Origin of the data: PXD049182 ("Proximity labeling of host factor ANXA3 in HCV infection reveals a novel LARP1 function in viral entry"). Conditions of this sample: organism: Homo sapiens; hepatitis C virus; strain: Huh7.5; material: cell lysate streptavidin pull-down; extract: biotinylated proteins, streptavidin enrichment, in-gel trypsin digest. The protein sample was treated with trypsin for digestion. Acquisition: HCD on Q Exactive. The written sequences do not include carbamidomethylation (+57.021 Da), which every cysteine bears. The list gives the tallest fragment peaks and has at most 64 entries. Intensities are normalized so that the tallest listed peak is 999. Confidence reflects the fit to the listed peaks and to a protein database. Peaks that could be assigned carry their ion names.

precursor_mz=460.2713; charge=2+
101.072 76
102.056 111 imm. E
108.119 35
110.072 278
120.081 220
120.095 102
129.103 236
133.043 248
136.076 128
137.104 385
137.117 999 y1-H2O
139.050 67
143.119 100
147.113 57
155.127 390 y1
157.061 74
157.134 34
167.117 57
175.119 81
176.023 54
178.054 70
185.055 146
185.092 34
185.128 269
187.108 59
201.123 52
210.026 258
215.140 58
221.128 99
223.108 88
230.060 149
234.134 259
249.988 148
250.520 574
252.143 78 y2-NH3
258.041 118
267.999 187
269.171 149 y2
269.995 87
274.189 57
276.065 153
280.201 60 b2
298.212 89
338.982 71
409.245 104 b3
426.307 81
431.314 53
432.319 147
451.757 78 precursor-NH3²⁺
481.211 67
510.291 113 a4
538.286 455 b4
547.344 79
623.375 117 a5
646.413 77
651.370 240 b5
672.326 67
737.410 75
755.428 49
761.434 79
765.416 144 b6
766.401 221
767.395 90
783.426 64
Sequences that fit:
1. R[Label:13C(6)15N(4)]IEELNK[Label:13C(6)15N(2)] - 99%
Mods: a heavy SILAC label on R1 and a heavy SILAC label on K7
Molecular formula: C26[13C]12H68N6[15N]6O13
Cleavages seen: 5 of 6
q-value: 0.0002
Residues the ladder does not order: R1-I2